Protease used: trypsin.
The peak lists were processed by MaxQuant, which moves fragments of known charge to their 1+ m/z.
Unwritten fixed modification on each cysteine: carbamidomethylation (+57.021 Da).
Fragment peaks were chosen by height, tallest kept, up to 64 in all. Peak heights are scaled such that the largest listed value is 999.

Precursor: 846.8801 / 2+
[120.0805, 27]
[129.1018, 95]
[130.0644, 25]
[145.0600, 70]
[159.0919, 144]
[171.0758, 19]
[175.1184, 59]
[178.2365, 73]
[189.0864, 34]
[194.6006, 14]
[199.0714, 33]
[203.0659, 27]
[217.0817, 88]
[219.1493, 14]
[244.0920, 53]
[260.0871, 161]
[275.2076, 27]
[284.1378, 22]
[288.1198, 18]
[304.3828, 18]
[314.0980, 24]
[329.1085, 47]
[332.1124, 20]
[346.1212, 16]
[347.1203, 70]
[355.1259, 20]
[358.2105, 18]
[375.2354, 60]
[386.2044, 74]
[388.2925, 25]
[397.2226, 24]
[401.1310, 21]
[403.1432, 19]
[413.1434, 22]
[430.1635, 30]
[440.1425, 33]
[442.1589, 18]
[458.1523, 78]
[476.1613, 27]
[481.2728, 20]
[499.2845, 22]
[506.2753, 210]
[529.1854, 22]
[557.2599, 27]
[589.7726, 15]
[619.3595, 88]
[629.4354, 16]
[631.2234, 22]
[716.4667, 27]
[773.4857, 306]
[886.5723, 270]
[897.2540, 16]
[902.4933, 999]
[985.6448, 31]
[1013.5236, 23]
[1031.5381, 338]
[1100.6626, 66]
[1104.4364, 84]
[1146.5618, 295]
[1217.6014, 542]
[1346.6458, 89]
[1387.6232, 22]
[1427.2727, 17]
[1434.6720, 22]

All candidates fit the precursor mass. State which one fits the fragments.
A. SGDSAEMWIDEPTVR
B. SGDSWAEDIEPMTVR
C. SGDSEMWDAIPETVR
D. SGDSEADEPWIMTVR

Answer: D
The b and y ion matches total 7 for A, 7 for B, 8 for C and 13 for D.

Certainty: secure, 99%
Fragment assignments: y7 902.4933, y10 1217.6014, y8 1031.5381, y9 1146.5618, y4 506.2753, b3 260.0871, imm. W 159.0919, y11 1346.6458, y5 619.3595, internal-SE 217.0817, b5-H2O 458.1523, b2 145.0600, b4 347.1203, y3 375.2354, y1 175.1184, b4-H2O 329.1085, internal-SE-CO 189.0864, internal-SE-H2O 199.0714, internal-DS 203.0659, b5 476.1613, internal-PWI 397.2226, y8-H2O 1013.5236, b6-H2O 529.1854, internal-PW 284.1378, internal-DSEA 403.1432, internal-SEA 288.1198, y3-NH3 358.2105